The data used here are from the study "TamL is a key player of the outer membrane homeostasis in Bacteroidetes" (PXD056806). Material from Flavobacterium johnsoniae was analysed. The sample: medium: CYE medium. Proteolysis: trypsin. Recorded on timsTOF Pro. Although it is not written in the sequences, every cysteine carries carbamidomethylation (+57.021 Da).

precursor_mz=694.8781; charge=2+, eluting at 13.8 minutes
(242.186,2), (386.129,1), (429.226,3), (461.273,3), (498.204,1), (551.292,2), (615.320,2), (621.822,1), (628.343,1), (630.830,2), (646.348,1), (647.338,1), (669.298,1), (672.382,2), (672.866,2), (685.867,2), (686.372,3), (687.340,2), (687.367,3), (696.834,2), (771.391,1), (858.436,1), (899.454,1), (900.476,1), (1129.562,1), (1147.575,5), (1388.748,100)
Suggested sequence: KISGSGNVNASNLK
Estimated probability: 99%
Molecular formula: C57H101N19O21; Monoisotopic mass: 1387.7419 Da; Error: -0.2 ppm; Bond coverage: 7 of 13; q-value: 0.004; Species: Flavobacterium johnsoniae; Neutral mass: 1387.742 Da; Order not fixed by the main ion series: S3-V8, S11-N12
Explained peaks: 461.273 [y4], 646.348 [y6], 1147.575 [y12], 630.830 [y13(2+)], 242.186 [b2], 429.226 [b9(2+)], 1129.562 [b12], 621.822 [b13(2+)], 628.343 [y6-H2O], 899.454 [y9-NH3], 685.867 [prec-H2O(2+)], 686.372 [prec-NH3(2+)], 1388.748 [prec]